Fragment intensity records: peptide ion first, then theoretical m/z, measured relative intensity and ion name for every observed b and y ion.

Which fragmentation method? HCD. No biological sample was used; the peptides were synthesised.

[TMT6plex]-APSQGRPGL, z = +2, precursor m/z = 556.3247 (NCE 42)
132.102	20	y1
189.123	50	y2
286.176	709	y3
301.207	999	b1
398.260	60	b2
406.225	40	y8 2+
413.740	509	b6 2+
442.277	40	y4
462.267	20	b7 2+
485.292	260	b3
490.777	20	b8 2+
499.299	90	y5
613.351	200	b4
627.357	60	y6
670.372	170	b5
714.389	120	y7
811.442	869	y8

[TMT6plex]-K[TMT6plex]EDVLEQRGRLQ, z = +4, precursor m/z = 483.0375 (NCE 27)
147.076	60	y1
294.218	20	b1 2+
358.739	30	b2 2+
379.225	999	y6 2+
416.252	210	b3 2+
465.787	170	b4 2+
473.283	60	y4
486.289	60	b8 3+
522.329	150	b5 2+
549.823	140	y9 2+
557.330	20	b10 3+
586.850	889	b6 2+
607.336	20	y10 2+
650.879	70	b7 2+
671.857	20	y11 2+

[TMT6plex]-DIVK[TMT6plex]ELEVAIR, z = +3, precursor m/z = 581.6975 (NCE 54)
175.119	999	y1
288.203	80	y2
345.197	959	b1
359.240	90	y3
457.807	230	b4 2+
458.281	440	b2
522.329	549	b5 2+
557.350	330	b3
578.871	180	b6 2+
587.351	60	y5
643.406	250	y9 2+
692.926	20	b8 2+
700.435	140	y6
829.478	60	y7

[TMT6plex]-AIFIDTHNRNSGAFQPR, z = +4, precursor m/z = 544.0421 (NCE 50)
175.119	230	y1
272.172	190	y2
301.207	999	b1
400.230	50	y3
414.291	839	b2
516.770	20	y9 2+
547.299	80	y4
561.360	350	b3
573.792	40	y10 2+
618.336	40	y5
642.321	20	y11 2+
674.444	30	b4
675.357	60	y6
692.845	10	y12 2+
750.359	10	y13 2+
762.389	60	y7
789.471	90	b5
876.432	70	y8
890.518	10	b6

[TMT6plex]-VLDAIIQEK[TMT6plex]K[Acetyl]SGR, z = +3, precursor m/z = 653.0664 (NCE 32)
175.119	90	y1
232.140	40	y2
319.172	50	y3
329.239	240	b1
423.772	280	y5 2+
442.323	80	b2
489.278	50	y4
552.322	70	y7 2+
557.350	509	b3
608.864	90	y8 2+
628.387	260	b4
665.406	70	y9 2+
700.925	999	y10 2+
734.961	170	b9 2+
741.471	380	b5
758.438	140	y11 2+
814.980	400	y12 2+
820.013	120	b10 2+
846.536	40	y5
854.555	120	b6
863.529	60	b11 2+
892.040	160	b12 2+
975.578	50	y6
1111.656	40	b8